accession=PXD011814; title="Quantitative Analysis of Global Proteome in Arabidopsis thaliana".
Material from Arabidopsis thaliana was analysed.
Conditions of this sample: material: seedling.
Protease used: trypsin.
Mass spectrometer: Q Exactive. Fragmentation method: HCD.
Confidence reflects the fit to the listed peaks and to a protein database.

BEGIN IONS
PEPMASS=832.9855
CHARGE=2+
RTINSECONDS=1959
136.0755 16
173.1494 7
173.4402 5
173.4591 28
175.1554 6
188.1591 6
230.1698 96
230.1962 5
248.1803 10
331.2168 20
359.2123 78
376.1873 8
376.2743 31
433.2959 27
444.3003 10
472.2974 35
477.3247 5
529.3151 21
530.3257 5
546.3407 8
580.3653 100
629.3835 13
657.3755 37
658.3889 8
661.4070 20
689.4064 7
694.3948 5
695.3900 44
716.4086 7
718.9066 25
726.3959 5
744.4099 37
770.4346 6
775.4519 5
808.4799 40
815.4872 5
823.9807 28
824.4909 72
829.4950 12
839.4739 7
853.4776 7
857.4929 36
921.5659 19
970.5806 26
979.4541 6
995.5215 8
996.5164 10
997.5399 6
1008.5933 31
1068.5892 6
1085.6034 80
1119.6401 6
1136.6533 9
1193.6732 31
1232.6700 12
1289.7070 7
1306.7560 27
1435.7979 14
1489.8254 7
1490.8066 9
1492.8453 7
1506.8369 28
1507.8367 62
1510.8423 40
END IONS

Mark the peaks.
376.2743 -> y1, 433.2959 -> y2, 580.3653 -> y3, 695.3900 -> y4, 808.4799 -> y5, 921.5659 -> y6, 1008.5933 -> y7, 1136.6533 -> y8, 1193.6732 -> y9, 1306.7560 -> y10, 359.2123 -> b1, 472.2974 -> b2, 529.3151 -> b3, 657.3755 -> b4, 744.4099 -> b5, 857.4929 -> b6, 970.5806 -> b7, 1085.6034 -> b8, 1232.6700 -> b9, 1289.7070 -> b10, 726.3959 -> b5-H2O, 839.4739 -> b6-H2O, 1068.5892 -> b8-NH3, 331.2168 -> a1, 444.3003 -> a2, 629.3835 -> a4, 716.4086 -> a5, 829.4950 -> a6, 823.9807 -> precursor-H2O^2, 376.1873 -> internal LDF, 230.1698 -> whole tag

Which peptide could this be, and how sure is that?
[+229.1629]-ELGQSLLDFGK[+229.1629] (99%)

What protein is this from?
Sorting nexin 1 (SNX1, Q9FG38), residues 219 to 229; the same sequence is also encoded elsewhere (other genes: 1).

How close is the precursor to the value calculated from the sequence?
With a calculated m/z of 832.9848, the error comes to +0.8 ppm.

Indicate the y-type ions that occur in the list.
y1, y2, y3, y4, y5, y6, y7, y8, y9 and y10.